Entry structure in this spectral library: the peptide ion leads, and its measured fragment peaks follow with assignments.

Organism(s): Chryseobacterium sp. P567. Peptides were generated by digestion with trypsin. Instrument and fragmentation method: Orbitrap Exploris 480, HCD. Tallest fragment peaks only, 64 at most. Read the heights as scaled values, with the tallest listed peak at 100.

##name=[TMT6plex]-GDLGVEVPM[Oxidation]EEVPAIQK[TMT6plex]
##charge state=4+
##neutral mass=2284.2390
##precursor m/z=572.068
mass/charge|height|annotation
110.071|9|
120.081|15|
136.075|8|
141.102|9|internal PA-28
153.102|5|
169.097|17|internal PA
181.097|6|
183.149|5|
202.077|24|
211.144|4|
213.087|7|
230.170|22|tag ion
243.665|8|
244.157|11|y2-17(2+)
245.095|31|internal PM[Oxidation]
277.085|4|internal M[Oxidation]E
309.213|4|y3(2+)
328.114|7|
346.143|3|
374.138|22|internal PM[Oxidation]E
376.276|72|y1
393.257|9|y5(2+)
402.218|14|b2
406.128|6|internal M[Oxidation]EE
439.181|7|
441.199|3|
456.172|5|
475.186|7|
486.324|5|y2-18
487.307|22|a3
489.358|6|
503.180|43|internal PM[Oxidation]EE
504.334|73|y2
505.195|3|internal M[Oxidation]EEV
505.328|16|
507.257|5|
507.751|4|
515.302|10|b3
515.761|4|
516.264|49|
527.209|4|
538.251|8|
574.255|10|
576.355|17|
602.249|31|internal PM[Oxidation]EEV
617.418|20|y3
643.397|14|a5
644.383|13|
658.359|4|
671.391|42|b5
688.455|12|y4
704.413|6|
757.464|4|
770.337|9|
772.440|13|a6
785.507|62|y5
800.433|100|b6
819.438|8|
871.507|6|a7
884.571|5|y6
899.502|54|b7
934.465|16|
1031.514|4|
1142.655|3|y8
Conf.: 0.99

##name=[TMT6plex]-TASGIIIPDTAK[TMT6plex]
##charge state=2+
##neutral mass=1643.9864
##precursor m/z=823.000
mass/charge|height|annotation
120.081|5|
136.076|19|
147.113|3|
155.081|5|internal TA-18
173.092|5|internal TA
176.160|4|
183.076|5|
201.087|5|
202.077|13|
227.103|3|
230.170|41|tag ion
237.123|6|
265.118|5|
266.113|5|
283.144|4|
284.124|10|
302.134|5|
303.222|6|a1
329.134|5|
331.218|16|b1
374.259|3|a2
376.276|24|y1
401.182|3|
402.255|15|b2
412.185|3|
419.193|3|
447.188|4|
447.312|9|y2
473.328|4|
489.286|11|b3
512.849|6|
546.308|24|b4
548.360|42|y3
603.313|3|
631.397|18|a5
659.392|52|b5
663.386|4|y4
695.815|3|
704.363|5|
742.430|3|y5-18
744.486|4|a6
760.439|100|y5
761.380|6|
761.457|11|
772.475|64|b6
800.988|5|
813.995|12|p-18(2+)
857.563|5|a7
873.522|23|y6
885.559|58|b7
921.414|15|
986.607|17|y7
1024.691|4|
1034.498|9|
1075.564|12|
1097.639|13|b9
1156.712|6|y9
1181.567|7|
1243.747|8|y10
1314.782|5|y11
1415.827|4|
1486.867|8|
1487.865|19|
1490.872|8|
Conf.: 0.99

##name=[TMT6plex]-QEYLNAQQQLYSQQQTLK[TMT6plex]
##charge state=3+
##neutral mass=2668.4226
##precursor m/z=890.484
mass/charge|height|annotation
136.076|27|Y immonium
146.092|18|
200.103|14|internal AQ
202.078|32|
216.098|11|internal SQ
227.102|8|
228.134|8|internal LN
230.170|26|tag ion
239.114|23|
240.098|39|
257.124|49|internal QQ
314.146|7|internal NAQ
325.671|8|
344.156|7|internal SQQ
351.129|6|
353.182|8|
358.228|10|b1
367.173|7|
368.156|14|
376.276|100|y1
382.213|14|
385.184|7|internal QQQ
439.235|20|
474.753|47|
478.790|7|y6-18(2+)
487.271|32|b2
489.360|60|y2
530.270|6|
538.783|8|
590.407|78|y3
594.299|9|
602.812|28|
650.334|77|b3
658.329|12|
666.841|39|
700.457|9|y4-18
701.441|17|y4-17
714.870|7|
718.466|60|y4
723.383|30|
763.418|79|b4
828.516|8|y5-18
829.498|17|y5-17
846.524|48|y5
849.473|10|
877.460|98|b5
920.506|8|a6
948.498|83|b6
957.556|15|y6-17
965.523|12|
974.582|22|y6
1044.591|11|y7-17
1048.562|13|a7
1059.529|8|b7-17
1061.615|68|y7
1076.556|89|b7
1204.615|37|b8
1207.654|10|y8-17
1224.678|52|y8
1332.673|29|b9
1337.762|17|y9
1445.760|20|b10
1465.820|6|y10
1608.824|7|b11
Conf.: 0.99

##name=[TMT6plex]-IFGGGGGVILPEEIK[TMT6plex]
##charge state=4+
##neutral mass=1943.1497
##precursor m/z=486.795
mass/charge|height|annotation
110.071|2|
115.050|3|internal GG
120.081|19|F immonium
136.076|2|
172.072|2|internal GGG
183.149|3|internal LP-28
185.165|2|internal VI-28
197.129|8|
199.108|19|internal PE-28
199.180|5|
202.078|20|
211.144|3|internal LP
213.160|2|internal VI
214.119|4|internal GGV
227.103|32|internal PE
230.170|18|tag ion
241.082|2|internal EE-18
243.145|2|
245.183|4|y2(2+)
259.092|3|internal EE
270.181|4|internal GVI
271.141|2|internal GGGV
274.176|5|
302.687|12|
315.259|7|a1
327.203|3|internal GGVI
328.151|2|
331.197|12|
338.134|2|internal PEE-18
340.186|3|internal LPE
343.254|20|b1
356.145|23|internal PEE
359.708|10|
375.273|3|
376.276|100|y1
384.225|2|
386.260|2|
388.219|4|
413.251|2|
413.747|9|y5-18(2+)
422.753|21|y5(2+)
437.755|2|
438.256|3|
441.238|2|
469.229|4|internal LPEE
489.360|52|y2
490.322|10|b2
547.344|19|b3
576.371|2|y8-18(2+)
600.393|6|y3-18
604.366|17|b4
618.402|35|y3
661.387|11|b5
718.409|8|b6
723.460|3|
729.433|7|y4-18
738.307|3|
747.443|21|y4
775.429|63|b7
844.496|24|y5
846.504|11|a8
874.497|49|b8
987.581|17|b9
1100.665|5|b10
Conf.: 0.99

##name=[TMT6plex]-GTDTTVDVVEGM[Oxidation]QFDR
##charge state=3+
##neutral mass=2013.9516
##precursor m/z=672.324
mass/charge|height|annotation
120.081|4|F immonium
158.092|3|y1-17
171.149|4|
173.128|4|internal TV-28
175.119|32|y1
187.107|12|internal VD-28
201.123|6|internal TV
202.077|8|
215.102|15|internal VD
229.118|4|internal VE
230.170|12|tag ion
269.124|3|
273.120|3|y2-17
290.146|7|y2
293.655|3|
308.169|2|
314.170|2|internal VDV
316.096|3|
316.150|6|internal TVD
321.176|2|
335.174|13|
344.179|13|
388.239|3|b2
393.713|11|
402.719|4|
437.213|7|y3
442.221|4|
451.227|3|
503.266|23|b3
521.291|3|
548.245|4|y4-17
565.272|8|y4
586.303|10|b4-18
604.313|23|b4
648.310|4|y5-64
650.348|2|
661.333|7|
677.366|8|a5
687.350|35|b5-18
705.361|51|b5
706.353|14|
712.308|3|y5
749.322|4|
769.329|21|y6
776.434|4|a6
804.428|9|b6
816.362|5|
834.372|37|y7-64
880.361|2|y7-18
893.491|3|
898.370|21|y7
901.449|2|b7-18
919.455|100|b7
933.441|26|y8-64
951.488|3|
997.438|11|y8
1018.524|17|b8
1032.507|5|y9-64
1096.505|2|y9
1147.538|11|y10-64
1185.581|3|
1186.583|7|
1189.588|5|
1211.536|4|y10
Conf.: 0.99